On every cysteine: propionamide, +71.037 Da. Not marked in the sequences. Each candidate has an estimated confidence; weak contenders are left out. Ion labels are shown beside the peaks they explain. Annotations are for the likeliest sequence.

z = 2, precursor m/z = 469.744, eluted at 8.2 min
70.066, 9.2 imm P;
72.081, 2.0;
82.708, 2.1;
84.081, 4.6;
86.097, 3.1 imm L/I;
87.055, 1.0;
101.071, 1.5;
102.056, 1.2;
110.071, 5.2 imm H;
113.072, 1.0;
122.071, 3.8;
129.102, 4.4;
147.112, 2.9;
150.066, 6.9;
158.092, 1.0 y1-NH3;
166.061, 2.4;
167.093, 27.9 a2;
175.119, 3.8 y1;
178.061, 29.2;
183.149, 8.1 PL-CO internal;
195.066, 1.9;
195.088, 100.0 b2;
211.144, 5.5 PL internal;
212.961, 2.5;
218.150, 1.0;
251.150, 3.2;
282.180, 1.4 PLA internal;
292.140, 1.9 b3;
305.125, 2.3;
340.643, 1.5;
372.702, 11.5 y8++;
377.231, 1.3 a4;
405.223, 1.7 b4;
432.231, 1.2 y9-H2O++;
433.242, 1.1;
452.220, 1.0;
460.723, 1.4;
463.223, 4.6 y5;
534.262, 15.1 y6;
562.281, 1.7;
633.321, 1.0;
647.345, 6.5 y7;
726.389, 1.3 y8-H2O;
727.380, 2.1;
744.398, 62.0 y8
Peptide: GHPLAGSGSR
ID confidence: 99%
Calculated mass: 937.4730 Da
Cleavages seen: 5 of 9
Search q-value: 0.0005
Protein: 3-ketoacyl-CoA thiolase, mitochondrial (ACAA2, Q3T0R7)
Protein positions: 351-360
Taxon: Bos taurus
Neutral mass: 937.473 Da
Stretches of unproven order: G1-H2, G6-S9

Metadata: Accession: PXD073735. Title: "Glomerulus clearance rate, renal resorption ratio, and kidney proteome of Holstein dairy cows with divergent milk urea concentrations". Species sampled: Bos taurus. The sample: strain: German Holstein; material: kidney cortex and medulla; medium: total mixed ration, 15% crude protein. The protease used was trypsin. Spectra were acquired on Q Exactive HF.